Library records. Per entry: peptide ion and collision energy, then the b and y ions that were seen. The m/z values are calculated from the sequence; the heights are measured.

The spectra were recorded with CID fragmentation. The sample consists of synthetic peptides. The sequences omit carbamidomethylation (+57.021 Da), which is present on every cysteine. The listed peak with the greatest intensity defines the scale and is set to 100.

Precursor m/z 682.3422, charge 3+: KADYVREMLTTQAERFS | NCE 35
<peaks>
(200.139 1) <b(2)>
(205.113 1) <y(3)^2+>
(253.118 1) <y(2)>
(289.153 1) <b(5)^2+>
(305.153 1) <y(5)^2+>
(315.166 3) <b(3)>
(367.203 1) <b(6)^2+>
(369.182 1) <y(6)^2+>
(409.219 5) <y(3)>
(419.706 2) <y(7)^2+>
(431.725 1) <b(7)^2+>
(470.230 1) <y(8)^2+>
(478.230 2) <b(4)>
(497.245 2) <b(8)^2+>
(538.262 9) <y(4)>
(553.787 10) <b(9)^2+>
(577.298 4) <b(5)>
(592.292 6) <y(10)^2+>
(604.311 9) <b(10)^2+>
(609.299 23) <y(5)>
(654.834 18) <b(11)^2+>
(656.814 2) <y(11)^2+>
(718.864 4) <b(12)^2+>
(733.399 1) <b(6)>
(734.864 5) <y(12)^2+>
(737.358 13) <y(6)>
(754.382 3) <b(13)^2+>
(784.398 8) <y(13)^2+>
(818.904 3) <b(14)^2+>
(838.405 14) <y(7)>
(862.442 2) <b(7)>
(865.930 36) <y(14)^2+>
(896.954 4) <b(15)^2+>
(923.444 49) <y(15)^2+>
(939.453 11) <y(8)>
(958.962 100) <y(16)^2+>
(970.488 4) <b(16)^2+>
(993.482 2) <b(8)>
(1052.537 3) <y(9)>
(1106.566 3) <b(9)>
(1183.578 1) <y(10)>
(1207.614 1) <b(10)>
(1308.662 1) <b(11)>
(1312.620 1) <y(11)>
(1436.720 1) <b(12)>
</peaks>

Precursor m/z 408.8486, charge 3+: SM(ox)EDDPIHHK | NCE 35
<peaks>
(147.113 3) <y(1)>
(211.119 4) <y(3)^2+>
(235.075 14) <b(2)>
(284.172 2) <y(2)>
(316.187 100) <y(5)^2+>
(364.117 3) <b(3)>
(373.701 21) <y(6)^2+>
(421.231 9) <y(3)>
(431.214 5) <y(7)^2+>
(479.144 8) <b(4)>
(495.736 36) <y(8)^2+>
(534.315 2) <y(4)>
(539.717 9) <b(9)^2+>
(569.253 7) <y(9)^2+>
(594.171 39) <b(5)>
(631.367 2) <y(5)>
(691.224 4) <b(6)>
(746.394 1) <y(6)>
(804.308 1) <b(7)>
(861.421 1) <y(7)>
(941.367 1) <b(8)>
(990.464 1) <y(8)>
</peaks>

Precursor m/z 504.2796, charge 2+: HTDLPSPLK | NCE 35
<peaks>
(147.113 6) <y(1)>
(234.116 1) <b(4)^2+>
(239.114 46) <b(2)>
(260.197 6) <y(2)>
(271.171 1) <y(5)^2+>
(327.713 1) <y(6)^2+>
(354.141 30) <b(3)>
(357.250 45) <y(3)>
(374.685 5) <b(7)^2+>
(385.226 1) <y(7)^2+>
(431.227 3) <b(8)^2+>
(444.282 6) <y(4)>
(467.225 26) <b(4)>
(541.334 39) <y(5)>
(564.278 3) <b(5)>
(651.310 27) <b(6)>
(654.419 65) <y(6)>
(748.362 3) <b(7)>
(769.445 100) <y(7)>
(861.446 39) <b(8)>
(870.493 84) <y(8)>
</peaks>

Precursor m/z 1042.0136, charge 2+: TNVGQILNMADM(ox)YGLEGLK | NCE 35
<peaks>
(315.166 1) <b(3)>
(317.218 8) <y(3)>
(372.188 1) <b(4)>
(446.261 10) <y(4)>
(500.246 5) <b(5)>
(521.250 1) <y(9)^2+>
(556.768 1) <y(10)^2+>
(559.345 6) <y(5)>
(613.330 14) <b(6)>
(616.366 28) <y(6)>
(622.289 1) <y(11)^2+>
(679.310 1) <y(12)^2+>
(726.414 14) <b(7)>
(735.852 1) <y(13)^2+>
(779.430 25) <y(7)>
(840.457 8) <b(8)>
(926.465 36) <y(8)>
(971.498 20) <b(9)>
(991.490 3) <y(18)^2+>
(1041.492 1) <y(9)>
(1042.535 1) <b(10)>
(1112.529 74) <y(10)>
(1157.562 12) <b(11)>
(1243.570 48) <y(11)>
(1304.597 7) <b(12)>
(1357.613 100) <y(12)>
(1467.661 12) <b(13)>
(1470.697 71) <y(13)>
(1524.682 3) <b(14)>
(1583.781 25) <y(14)>
(1637.766 7) <b(15)>
(1711.839 3) <y(15)>
(1766.809 11) <b(16)>
(1768.861 10) <y(16)>
(1823.830 2) <b(17)>
(1867.929 1) <y(17)>
(1936.914 5) <b(18)>
</peaks>

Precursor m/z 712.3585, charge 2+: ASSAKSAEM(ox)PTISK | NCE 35
<peaks>
(234.145 15) <y(2)>
(246.108 3) <b(3)>
(317.146 13) <b(4)>
(347.229 8) <y(3)>
(440.197 2) <b(9)^2+>
(445.241 17) <b(5)>
(448.277 6) <y(4)>
(490.242 2) <y(9)^2+>
(532.273 18) <b(6)>
(539.248 4) <b(11)^2+>
(545.329 52) <y(5)>
(589.808 19) <y(11)^2+>
(595.790 9) <b(12)^2+>
(603.310 17) <b(7)>
(633.324 38) <y(12)^2+>
(676.840 15) <y(13)^2+>
(692.365 58) <y(6)>
(732.352 52) <b(8)>
(821.407 21) <y(7)>
(879.388 30) <b(9)>
(892.444 44) <y(8)>
(976.440 2) <b(10)>
(979.477 100) <y(9)>
(1077.488 3) <b(11)>
(1107.571 19) <y(10)>
(1178.609 4) <y(11)>
(1190.572 26) <b(12)>
(1265.641 2) <y(12)>
(1277.604 16) <b(13)>
</peaks>

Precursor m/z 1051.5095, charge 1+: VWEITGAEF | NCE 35
<peaks>
(295.129 1) <y(2)>
(366.166 1) <y(3)>
(415.198 4) <b(3)>
(423.187 1) <y(4)>
(524.235 12) <y(5)>
(528.282 4) <b(4)>
(629.329 7) <b(5)>
(637.319 12) <y(6)>
(686.351 7) <b(6)>
(757.388 53) <b(7)>
(766.362 6) <y(7)>
(886.430 100) <b(8)>
(952.441 1) <y(8)>
</peaks>

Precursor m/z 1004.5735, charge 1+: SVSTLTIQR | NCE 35
<peaks>
(303.178 18) <y(2)>
(375.187 13) <b(4)>
(416.262 45) <y(3)>
(488.271 19) <b(5)>
(517.309 100) <y(4)>
(589.319 34) <b(6)>
(630.393 87) <y(5)>
(702.403 16) <b(7)>
(731.441 75) <y(6)>
(818.473 44) <y(7)>
(830.462 7) <b(8)>
(917.541 13) <y(8)>
</peaks>

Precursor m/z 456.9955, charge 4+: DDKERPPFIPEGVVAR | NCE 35
<peaks>
(173.116 8) <y(3)^2+>
(175.119 4) <y(1)>
(180.082 1) <b(3)^2+>
(222.650 6) <y(4)^2+>
(231.061 2) <b(2)>
(246.156 21) <y(2)>
(247.789 1) <b(6)^3+>
(251.161 4) <y(5)^2+>
(280.140 1) <b(7)^3+>
(329.163 2) <b(8)^3+>
(345.224 85) <y(3)>
(359.156 1) <b(3)>
(364.208 16) <y(7)^2+>
(366.857 1) <b(9)^3+>
(371.180 2) <b(6)^2+>
(399.208 6) <b(10)^3+>
(419.706 5) <b(7)^2+>
(420.751 2) <y(8)^2+>
(442.223 18) <b(11)^3+>
(444.293 9) <y(4)>
(488.199 6) <b(4)>
(493.241 6) <b(8)^2+>
(494.253 33) <b(13)^3+>
(494.285 33) <y(9)^2+>
(501.314 16) <y(5)>
(527.275 8) <b(14)^3+>
(532.307 2) <y(14)^3+>
(549.783 54) <b(9)^2+>
(550.954 8) <b(15)^3+>
(591.338 3) <y(11)^2+>
(598.309 10) <b(10)^2+>
(630.357 3) <y(6)>
(644.300 1) <b(5)>
(662.830 28) <b(11)^2+>
(669.388 3) <y(12)^2+>
(691.341 100) <b(12)^2+>
(727.410 3) <y(7)>
(733.909 1) <y(13)^2+>
(740.875 39) <b(13)^2+>
(741.353 39) <b(6)>
(825.928 1) <b(15)^2+>
(985.474 1) <b(8)>
(1098.558 1) <b(9)>
</peaks>

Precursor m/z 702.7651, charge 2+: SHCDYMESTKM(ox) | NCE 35
<peaks>
(225.098 40) <b(2)>
(294.148 13) <y(2)>
(306.139 1) <y(5)^2+>
(332.113 1) <b(5)^2+>
(385.129 11) <b(3)>
(395.196 8) <y(3)>
(397.633 1) <b(6)^2+>
(453.191 2) <y(7)^2+>
(462.155 2) <b(7)^2+>
(482.228 30) <y(4)>
(500.156 27) <b(4)>
(505.671 1) <b(8)^2+>
(556.195 2) <b(9)^2+>
(590.720 3) <y(9)^2+>
(611.271 25) <y(5)>
(620.242 6) <b(10)^2+>
(659.249 33) <y(10)^2+>
(663.219 27) <b(5)>
(742.311 18) <y(6)>
(794.260 25) <b(6)>
(905.374 35) <y(7)>
(923.302 56) <b(7)>
(1010.334 16) <b(8)>
(1020.401 31) <y(8)>
(1111.382 39) <b(9)>
(1180.432 100) <y(9)>
(1239.477 31) <b(10)>
</peaks>